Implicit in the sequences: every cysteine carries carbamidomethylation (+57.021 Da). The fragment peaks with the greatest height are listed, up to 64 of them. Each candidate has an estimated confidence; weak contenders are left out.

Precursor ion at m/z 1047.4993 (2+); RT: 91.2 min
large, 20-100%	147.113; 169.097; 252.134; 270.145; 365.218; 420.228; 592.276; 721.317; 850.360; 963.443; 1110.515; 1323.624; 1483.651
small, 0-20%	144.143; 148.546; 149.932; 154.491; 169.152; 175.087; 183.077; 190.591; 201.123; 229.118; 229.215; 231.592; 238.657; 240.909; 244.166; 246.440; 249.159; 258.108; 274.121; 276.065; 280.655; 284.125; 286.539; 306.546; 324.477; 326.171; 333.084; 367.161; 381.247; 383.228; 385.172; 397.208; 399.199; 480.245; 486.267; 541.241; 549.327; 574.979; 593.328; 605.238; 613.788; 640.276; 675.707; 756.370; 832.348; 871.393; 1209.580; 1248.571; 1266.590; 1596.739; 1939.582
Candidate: IDPATLCNVFIEEGDCIK, 99%
PTMs: only the fixed ones | Elemental formula: C90H144N22O31S2 | Calculated mass: 2092.9809 Da | Precursor error: +1.5 ppm | Backbone bonds with an ion: 14 of 17 | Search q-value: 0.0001 | Observed mass: 2092.984 Da | Residues the ladder does not order: I1-D2, G14-D15, C16-I17
Peak identities: 147.11: y1; 169.10: internal PA; 201.12: a2; 229.12: b2; 252.13: internal PAT-H2O; 270.15: internal PAT; 274.12: internal LC; 276.07: internal DC; 284.13: internal DPA; 326.17: b3; 333.08: internal GDC; 383.23: internal PATL; 385.17: internal DPAT; 397.21: b4; 420.23: y3; 480.25: b5-H2O; 592.28: y5; 593.33: b6-H2O; 721.32: y6; 832.35: y7-H2O; 850.36: y7; 963.44: y8; 1110.52: y9; 1209.58: y10; 1323.62: y11; 1483.65: y12; 1596.74: y13

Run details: Enzyme: trypsin. Spectrometer: Q Exactive.